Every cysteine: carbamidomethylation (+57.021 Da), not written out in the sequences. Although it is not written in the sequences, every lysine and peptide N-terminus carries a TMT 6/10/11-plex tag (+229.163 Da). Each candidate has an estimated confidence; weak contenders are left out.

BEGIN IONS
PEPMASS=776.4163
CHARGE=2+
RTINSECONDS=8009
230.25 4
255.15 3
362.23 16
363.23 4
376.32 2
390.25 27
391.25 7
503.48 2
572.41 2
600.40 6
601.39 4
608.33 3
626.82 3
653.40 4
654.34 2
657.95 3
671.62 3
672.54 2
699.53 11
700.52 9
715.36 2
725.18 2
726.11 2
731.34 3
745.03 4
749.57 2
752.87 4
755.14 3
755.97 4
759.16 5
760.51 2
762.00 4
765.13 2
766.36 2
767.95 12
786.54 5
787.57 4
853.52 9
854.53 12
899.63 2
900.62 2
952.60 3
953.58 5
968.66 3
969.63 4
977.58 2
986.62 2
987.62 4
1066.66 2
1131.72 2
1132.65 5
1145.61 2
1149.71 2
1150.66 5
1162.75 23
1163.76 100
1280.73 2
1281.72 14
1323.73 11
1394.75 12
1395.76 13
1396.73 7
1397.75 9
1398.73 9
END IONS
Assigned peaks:
y5+ 653.40
y7+ 853.52
y8+ 952.60
y10+ 1162.75
b1+ 390.25
b3+ 600.40
b4+ 699.53
b5+ 786.54
b6+ 899.63
b7+ 986.62
b8+ 1149.71
b9+ 1280.73
y2-NH3+ 255.15
y10-NH3+ 1145.61
b7-H2O+ 968.66
b8-H2O+ 1131.72
a1+ 362.23
a3+ 572.41
a4+ 671.62
b1+ iso1 391.25
Possible identities: {"CPLVSLSYMPR": "near certain, 99%"}
Formula: C66[13C]4H115N16[15N]O18S2 | Theoretical neutral mass: 1550.8152 Da | Share of listed intensity explained: 30% | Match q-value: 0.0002 | Source protein: E3 ubiquitin-protein ligase RFWD3 (RFWD3, Q6PCD5) | Taxon: Homo sapiens | Measured neutral mass: 1550.818 Da

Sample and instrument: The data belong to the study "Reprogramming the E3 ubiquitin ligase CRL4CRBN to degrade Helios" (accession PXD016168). Sample species: Homo sapiens. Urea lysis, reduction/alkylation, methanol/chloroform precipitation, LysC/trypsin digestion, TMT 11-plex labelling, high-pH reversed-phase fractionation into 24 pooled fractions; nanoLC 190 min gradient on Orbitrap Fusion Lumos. Experimental condition: run type: fraction series; strain: Jurkat; material: cells; health: T-cell acute lymphoblastic leukemia cell line; time: 4 hours; tmt channels: vehicle (DMSO) x3, ALV1 1 µM, ALV2 1 µM; fraction: 23. enzyme=trypsin. Peptides were fragmented with CID and the spectra were recorded on Orbitrap Fusion Lumos. Fragments were measured at unit resolution, so match them within 0.5 m/z.